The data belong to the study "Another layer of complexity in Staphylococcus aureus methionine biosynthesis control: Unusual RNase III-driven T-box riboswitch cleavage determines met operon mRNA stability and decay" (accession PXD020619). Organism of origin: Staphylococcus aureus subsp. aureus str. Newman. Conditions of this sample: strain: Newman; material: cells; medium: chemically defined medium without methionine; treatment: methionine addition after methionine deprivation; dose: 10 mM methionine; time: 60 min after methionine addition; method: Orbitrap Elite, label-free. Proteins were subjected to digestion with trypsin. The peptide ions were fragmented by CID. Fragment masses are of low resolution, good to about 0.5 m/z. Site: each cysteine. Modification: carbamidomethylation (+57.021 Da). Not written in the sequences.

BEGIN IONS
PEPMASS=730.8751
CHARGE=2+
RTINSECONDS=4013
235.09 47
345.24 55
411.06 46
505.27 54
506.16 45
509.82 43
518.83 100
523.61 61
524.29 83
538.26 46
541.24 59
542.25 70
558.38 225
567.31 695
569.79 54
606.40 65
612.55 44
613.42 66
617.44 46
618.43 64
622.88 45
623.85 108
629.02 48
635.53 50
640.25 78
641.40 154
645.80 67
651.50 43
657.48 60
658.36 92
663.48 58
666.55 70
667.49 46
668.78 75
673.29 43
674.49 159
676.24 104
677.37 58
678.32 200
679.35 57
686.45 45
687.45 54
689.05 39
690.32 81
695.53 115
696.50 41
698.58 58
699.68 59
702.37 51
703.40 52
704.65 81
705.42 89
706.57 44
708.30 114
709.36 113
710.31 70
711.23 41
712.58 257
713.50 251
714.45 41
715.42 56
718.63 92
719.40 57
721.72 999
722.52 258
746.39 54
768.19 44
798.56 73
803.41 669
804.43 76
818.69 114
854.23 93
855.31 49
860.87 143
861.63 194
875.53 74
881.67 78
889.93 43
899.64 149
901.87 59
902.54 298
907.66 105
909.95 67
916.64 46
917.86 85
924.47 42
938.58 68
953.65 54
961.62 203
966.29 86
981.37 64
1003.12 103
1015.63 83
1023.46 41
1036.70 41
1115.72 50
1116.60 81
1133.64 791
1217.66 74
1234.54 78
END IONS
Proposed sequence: QDTTLVGQLCTPK
Match probability: 0.99
Modifications: only the fixed ones; Theoretical neutral mass: 1459.7341 Da; Share of listed intensity explained: 27%; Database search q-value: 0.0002; Protein's organism: Staphylococcus aureus
Interpreted peaks: y4 at 505.27, b5-H2O at 541.24, b5-NH3 at 542.25, y5 at 618.43, b6-H2O at 640.25, b6-NH3 at 641.40, b6 at 658.36, b7 at 715.42, precursor-H2O^2 at 721.72, y6 at 746.39, y7 at 803.41, y7 isotope at 804.43, y8 at 902.54, b9-H2O at 938.58, y9 at 1015.63, y10 or b10 at 1116.60